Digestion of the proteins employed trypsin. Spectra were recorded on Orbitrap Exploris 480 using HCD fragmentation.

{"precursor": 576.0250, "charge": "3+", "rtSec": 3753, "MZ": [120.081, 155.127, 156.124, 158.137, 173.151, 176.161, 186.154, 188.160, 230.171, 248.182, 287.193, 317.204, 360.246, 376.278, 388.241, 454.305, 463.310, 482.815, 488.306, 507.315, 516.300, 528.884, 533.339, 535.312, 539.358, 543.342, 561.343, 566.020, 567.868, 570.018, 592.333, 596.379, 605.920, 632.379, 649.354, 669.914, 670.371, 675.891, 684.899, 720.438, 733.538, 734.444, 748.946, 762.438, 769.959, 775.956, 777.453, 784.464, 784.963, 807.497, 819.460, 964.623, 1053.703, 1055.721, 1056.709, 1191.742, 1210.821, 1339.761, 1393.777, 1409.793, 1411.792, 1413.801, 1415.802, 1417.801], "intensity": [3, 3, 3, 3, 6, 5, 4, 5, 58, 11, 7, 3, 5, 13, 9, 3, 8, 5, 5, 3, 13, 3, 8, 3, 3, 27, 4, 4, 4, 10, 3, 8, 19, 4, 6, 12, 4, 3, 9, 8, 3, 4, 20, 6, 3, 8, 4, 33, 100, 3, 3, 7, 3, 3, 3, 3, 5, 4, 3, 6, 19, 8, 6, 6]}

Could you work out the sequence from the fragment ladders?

Since the precursor at m/z 576.0250 has charge 3+, its neutral mass is 1725.053 Da.

Beginning at water plus a proton (19.018), read the y ions from the C-terminus:
y1 376.278: +357.260 = K(+229.16)
y2 463.310: +87.032 = S
y? 964.623: +501.313 = an unread stretch
y? 1191.742: +227.119 = possibly A + R, or L/I + N, or Q + V (order not shown)
Subtracting the last y ion from MH+: 534.32 = an unread stretch

b ladder, starting at 1.007 for a proton, read from the N-terminus:
b1 287.193: +286.186 = G with the terminal +229.16
b2 388.241: +101.048 = T
b3 535.312: +147.071 = F
b4 592.333: +57.021 = G
b5 649.354: +57.021 = G
b6 762.438: +113.084 = L/I
b7 819.460: +57.022 = G

Given the precursor mass, the b ion at 819.460 and the y ion at 463.310 break bonds that are 444.30 apart: possibly K(+229.16) + S (order not shown)

Combined: (tmt)-GTFGGLG[gap 444.30]SK(tmt). These steps give only the mass of each gap. Each L may be isoleucine.

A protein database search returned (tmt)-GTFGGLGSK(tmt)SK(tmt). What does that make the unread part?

- SK(tmt): calculated 444.290, observed 444.30
The whole peptide comes to 1725.039 Da, against 1725.053 measured.

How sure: high
Annotated peaks:
F immonium 120.081
whole tag 230.171
b1 287.193
a2 360.246
y1 376.278
b2 388.241
y4^2 454.305
y2 463.310
y5^2 482.815
a3 507.315
b3 535.312
y6^2 539.358
y7^2 567.868
parent-18^3 570.018
b4 592.333
y8^2 596.379
b9^2 632.379
b5 649.354
y9^2 669.914
b10^2 675.891
y10^2 720.438
a6 734.444
b6 762.438
b7 819.460
y5 964.623
y8 1191.742